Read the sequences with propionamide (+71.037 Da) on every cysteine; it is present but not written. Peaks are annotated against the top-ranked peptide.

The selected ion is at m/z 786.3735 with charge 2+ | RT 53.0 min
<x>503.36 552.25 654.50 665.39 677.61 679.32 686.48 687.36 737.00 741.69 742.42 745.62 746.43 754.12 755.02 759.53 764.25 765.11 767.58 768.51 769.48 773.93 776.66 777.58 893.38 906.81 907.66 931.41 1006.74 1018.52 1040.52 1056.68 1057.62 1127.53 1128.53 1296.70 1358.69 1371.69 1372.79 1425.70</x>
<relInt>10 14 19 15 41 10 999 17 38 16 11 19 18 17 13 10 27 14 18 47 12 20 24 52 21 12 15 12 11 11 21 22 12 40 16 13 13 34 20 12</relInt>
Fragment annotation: y4 = 503.36, y11^2+ = 686.48, y12^2+ = 737.00, p-18^2+ = 777.58, y7 = 893.38, y8 = 1040.52, y9 = 1127.53, y9 iso1 = 1128.53, y11 = 1371.69, y11 iso1 = 1372.79, b12 = 1425.70
ID: VTPFSFM[Oxidation]NENIEK (0.99)
PTMs: oxidation on M7
Chemical formula: C70H106N16O23S
Theoretical neutral mass: 1570.7337 Da
Mass error: -0.8 ppm
Explained intensity: 72%
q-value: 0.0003
Source protein: tRNA uridine 5-carboxymethylaminomethyl modification enzyme MnmG (mnmG, Q181S8)
Location: 226-238
Protein's organism: Clostridioides difficile
Measured neutral mass: 1570.732 Da

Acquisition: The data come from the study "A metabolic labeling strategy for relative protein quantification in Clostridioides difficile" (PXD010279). The sample analysed here came from Clostridioides difficile 630. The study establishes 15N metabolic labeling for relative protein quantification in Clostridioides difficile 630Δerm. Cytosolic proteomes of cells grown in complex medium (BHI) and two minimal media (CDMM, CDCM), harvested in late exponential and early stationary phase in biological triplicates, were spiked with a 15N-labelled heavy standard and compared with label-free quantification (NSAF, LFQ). Experimental condition: strain: 630Δerm; material: cells; extract: cytosolic protein fraction; medium: brain heart infusion (BHI) complex medium; time: late exponential phase; internal standard: 15N-labelled cells grown on 15N-CDCM. Protease used: trypsin. The mass spectrometer used was LTQ Orbitrap Velos, with CID as the fragmentation method. Fragment masses are of low resolution, good to about 0.5 m/z.